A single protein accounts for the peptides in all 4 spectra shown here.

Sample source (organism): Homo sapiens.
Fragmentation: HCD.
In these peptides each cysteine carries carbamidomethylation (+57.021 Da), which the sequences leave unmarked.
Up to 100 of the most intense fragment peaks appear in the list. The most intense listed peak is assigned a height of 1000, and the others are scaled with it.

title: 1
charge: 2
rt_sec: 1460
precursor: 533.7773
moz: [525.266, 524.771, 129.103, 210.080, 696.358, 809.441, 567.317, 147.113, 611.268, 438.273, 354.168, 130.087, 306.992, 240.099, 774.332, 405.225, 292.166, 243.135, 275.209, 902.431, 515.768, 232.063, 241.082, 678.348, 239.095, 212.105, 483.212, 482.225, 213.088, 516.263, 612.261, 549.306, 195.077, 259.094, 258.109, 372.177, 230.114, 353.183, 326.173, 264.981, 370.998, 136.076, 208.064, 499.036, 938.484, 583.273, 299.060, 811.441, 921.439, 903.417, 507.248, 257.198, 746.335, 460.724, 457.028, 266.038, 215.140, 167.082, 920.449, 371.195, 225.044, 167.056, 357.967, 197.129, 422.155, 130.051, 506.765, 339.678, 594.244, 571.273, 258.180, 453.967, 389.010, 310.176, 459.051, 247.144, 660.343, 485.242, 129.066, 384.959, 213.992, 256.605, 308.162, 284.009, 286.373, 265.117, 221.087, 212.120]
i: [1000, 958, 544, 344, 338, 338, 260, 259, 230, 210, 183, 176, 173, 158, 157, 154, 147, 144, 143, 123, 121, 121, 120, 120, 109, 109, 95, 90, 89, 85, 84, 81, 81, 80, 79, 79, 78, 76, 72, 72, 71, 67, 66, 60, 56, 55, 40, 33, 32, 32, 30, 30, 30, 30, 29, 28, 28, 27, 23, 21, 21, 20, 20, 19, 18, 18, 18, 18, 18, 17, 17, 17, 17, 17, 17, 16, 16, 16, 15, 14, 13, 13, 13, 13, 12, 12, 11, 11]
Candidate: QELEEYKK (confidence 99%)
Marked peaks: 129.10 = y1-H2O, 130.09 = y1-NH3, 136.08 = imm(Y), 147.11 = y1, 215.14 = internal EL-CO, 230.11 = a2, 240.10 = b2-H2O, 241.08 = b2-NH3, 243.14 = internal EL, 257.20 = y2-H2O, 258.11 = b2, 258.18 = y2-NH3, 259.09 = internal EE, 275.21 = y2, 292.17 = internal YK, 339.68 = y5-H2O^2+, 353.18 = b3-H2O, 354.17 = b3-NH3, 371.20 = b3, 372.18 = internal ELE, 405.23 = y6^2+, 422.16 = internal EEY, 438.27 = y3, 460.72 = b7^2+, 482.23 = b4-H2O, 483.21 = b4-NH3, 524.77 = parent-H2O^2+, 525.27 = parent-NH3^2+, 549.31 = y4-H2O, 567.32 = y4, 611.27 = b5-H2O, 678.35 = y5-H2O, 696.36 = y5, 774.33 = b6-H2O, 809.44 = y6, 902.43 = b7-H2O, 903.42 = b7-NH3, 938.48 = y7

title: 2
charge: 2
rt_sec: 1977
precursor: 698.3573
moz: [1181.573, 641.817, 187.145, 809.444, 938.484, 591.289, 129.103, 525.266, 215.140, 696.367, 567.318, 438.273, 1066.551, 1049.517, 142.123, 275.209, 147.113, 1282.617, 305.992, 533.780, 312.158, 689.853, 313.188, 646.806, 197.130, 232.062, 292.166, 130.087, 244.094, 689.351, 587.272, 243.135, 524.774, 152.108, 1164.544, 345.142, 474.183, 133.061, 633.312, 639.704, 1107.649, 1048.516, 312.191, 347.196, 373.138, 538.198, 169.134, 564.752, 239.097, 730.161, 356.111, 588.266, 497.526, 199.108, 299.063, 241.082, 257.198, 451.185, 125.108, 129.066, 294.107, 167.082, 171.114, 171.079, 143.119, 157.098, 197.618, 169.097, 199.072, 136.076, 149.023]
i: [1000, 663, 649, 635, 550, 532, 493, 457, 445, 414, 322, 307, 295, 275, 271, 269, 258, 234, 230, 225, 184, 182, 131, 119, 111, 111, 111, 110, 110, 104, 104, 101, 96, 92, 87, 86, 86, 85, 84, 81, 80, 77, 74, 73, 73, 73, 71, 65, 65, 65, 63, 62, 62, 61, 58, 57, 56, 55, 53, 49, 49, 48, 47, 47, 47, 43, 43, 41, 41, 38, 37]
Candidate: LTDQELEEYKK (confidence 99%)
Marked peaks: 129.10 = y1-H2O, 130.09 = y1-NH3, 136.08 = imm(Y), 147.11 = y1, 187.15 = a2, 197.13 = b2-H2O, 215.14 = b2, 243.14 = internal EL, 244.09 = internal DQ, 257.20 = y2-H2O, 275.21 = y2, 292.17 = internal YK, 312.16 = b3-H2O, 345.14 = internal TDQ, 373.14 = internal DQE, 438.27 = y3, 474.18 = internal TDQE, 524.77 = y8-H2O^2+, 525.27 = y8-NH3^2+, 533.78 = y8^2+, 567.32 = y4, 587.27 = b5, 591.29 = y9^2+, 641.82 = y10^2+, 689.35 = parent-H2O^2+, 689.85 = parent-NH3^2+, 696.37 = y5, 809.44 = y6, 938.48 = y7, 1048.52 = y8-H2O, 1049.52 = y8-NH3, 1066.55 = y8, 1164.54 = y9-NH3, 1181.57 = y9, 1282.62 = y10

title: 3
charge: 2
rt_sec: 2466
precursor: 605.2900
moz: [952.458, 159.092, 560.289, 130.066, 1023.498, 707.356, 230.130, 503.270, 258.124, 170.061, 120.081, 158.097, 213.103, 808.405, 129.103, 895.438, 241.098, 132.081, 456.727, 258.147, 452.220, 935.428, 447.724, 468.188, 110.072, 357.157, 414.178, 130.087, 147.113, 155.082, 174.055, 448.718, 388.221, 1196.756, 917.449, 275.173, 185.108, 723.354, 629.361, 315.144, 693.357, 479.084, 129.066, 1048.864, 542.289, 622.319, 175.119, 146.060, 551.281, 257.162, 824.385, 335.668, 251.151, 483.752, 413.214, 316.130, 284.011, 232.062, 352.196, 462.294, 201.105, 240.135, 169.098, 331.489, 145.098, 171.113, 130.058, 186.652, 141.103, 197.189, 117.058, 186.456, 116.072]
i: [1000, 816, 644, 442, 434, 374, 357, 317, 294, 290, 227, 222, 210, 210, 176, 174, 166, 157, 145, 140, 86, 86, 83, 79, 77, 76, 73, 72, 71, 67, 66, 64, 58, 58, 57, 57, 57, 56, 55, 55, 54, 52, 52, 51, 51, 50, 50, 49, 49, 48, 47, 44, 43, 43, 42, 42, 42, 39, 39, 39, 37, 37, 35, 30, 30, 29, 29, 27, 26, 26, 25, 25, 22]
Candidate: WAGSTFGPMQK (confidence 99%)
Marked peaks: 120.08 = imm(F), 129.07 = internal AG, 129.10 = y1-H2O, 130.09 = y1-NH3, 147.11 = y1, 155.08 = internal GP, 159.09 = imm(W), 230.13 = a2, 257.16 = y2-H2O, 258.12 = b2, 258.15 = y2-NH3, 275.17 = y2, 315.14 = b3, 357.16 = internal PMQ, 503.27 = y4, 560.29 = y5, 707.36 = y6, 808.41 = y7, 895.44 = y8, 935.43 = y9-NH3, 952.46 = y9, 1023.50 = y10

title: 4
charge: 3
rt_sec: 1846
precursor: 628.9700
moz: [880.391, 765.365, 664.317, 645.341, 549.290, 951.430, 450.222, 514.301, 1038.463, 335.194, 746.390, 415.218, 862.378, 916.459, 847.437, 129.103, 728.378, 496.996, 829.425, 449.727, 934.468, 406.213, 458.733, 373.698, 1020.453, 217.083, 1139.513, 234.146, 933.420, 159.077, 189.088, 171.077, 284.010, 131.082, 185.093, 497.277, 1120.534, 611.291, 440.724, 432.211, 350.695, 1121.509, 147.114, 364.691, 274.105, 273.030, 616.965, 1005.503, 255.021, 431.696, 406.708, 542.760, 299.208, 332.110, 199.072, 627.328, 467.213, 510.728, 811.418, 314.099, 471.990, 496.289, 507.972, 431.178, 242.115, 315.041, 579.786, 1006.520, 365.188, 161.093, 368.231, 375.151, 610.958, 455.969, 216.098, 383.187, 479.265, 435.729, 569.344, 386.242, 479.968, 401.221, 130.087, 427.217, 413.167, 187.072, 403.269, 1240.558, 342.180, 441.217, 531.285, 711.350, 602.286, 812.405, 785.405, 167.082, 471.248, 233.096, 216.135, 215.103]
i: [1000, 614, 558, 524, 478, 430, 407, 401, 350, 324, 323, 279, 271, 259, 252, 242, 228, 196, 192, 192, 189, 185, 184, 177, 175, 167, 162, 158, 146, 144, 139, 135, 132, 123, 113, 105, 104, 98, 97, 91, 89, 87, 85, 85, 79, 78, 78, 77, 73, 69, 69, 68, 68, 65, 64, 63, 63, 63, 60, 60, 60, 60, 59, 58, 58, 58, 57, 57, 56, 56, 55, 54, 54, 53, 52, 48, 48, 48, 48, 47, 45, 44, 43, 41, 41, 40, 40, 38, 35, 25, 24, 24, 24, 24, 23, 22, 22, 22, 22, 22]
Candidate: KGLSQMTTSADTDVDTSK (confidence 99%)
Marked peaks: 129.10 = y1-H2O, 130.09 = y1-NH3, 131.08 = internal SA-CO, 147.11 = y1, 159.08 = internal SA, 161.09 = internal TS-CO, 171.08 = internal TS-H2O, 187.07 = internal AD, 189.09 = internal TS, 199.07 = internal DT-H2O, 215.10 = internal DV, 216.10 = internal SQ, 216.14 = y2-H2O, 217.08 = internal DT, 233.10 = internal MT, 234.15 = y2, 274.11 = internal SAD, 299.21 = b3, 314.10 = internal DTD-H2O, 332.11 = internal DTD, 335.19 = y3, 364.69 = b7-H2O^2+, 365.19 = b7-NH3^2+, 368.23 = b4-H2O, 373.70 = b7^2+, 375.15 = internal TSAD, 383.19 = y7^2+, 386.24 = b4, 415.22 = b8-H2O^2+, 431.18 = internal DTDV, 431.70 = y8-H2O^2+, 432.21 = y4-H2O, 450.22 = y4, 458.73 = b9-H2O^2+, 467.21 = y9-H2O^2+, 496.29 = b5-H2O, 497.28 = b5-NH3, 510.73 = y10-H2O^2+, 514.30 = b5, 549.29 = y5, 602.29 = b12-H2O^2+, 611.29 = b12^2+, 627.33 = b6-H2O, 645.34 = b6, 664.32 = y6, 728.38 = b7-H2O, 746.39 = b7, 765.37 = y7, 829.43 = b8-H2O, 847.44 = b8, 862.38 = y8-H2O, 880.39 = y8, 916.46 = b9-H2O, 933.42 = y9-H2O, 934.47 = b9, 951.43 = y9, 1005.50 = b10, 1020.45 = y10-H2O, 1038.46 = y10, 1120.53 = b11, 1121.51 = y11-H2O, 1139.51 = y11, 1240.56 = y12

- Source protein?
  Beta-adducin (ADD2, P35612).

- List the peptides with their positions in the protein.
  WAGSTFGPMQK (347-357), LTDQELEEYKK (560-570), QELEEYKK (563-570), KGLSQMTTSADTDVDTSK (664-681).

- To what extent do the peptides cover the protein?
  6%, that is 40 of 726 residues.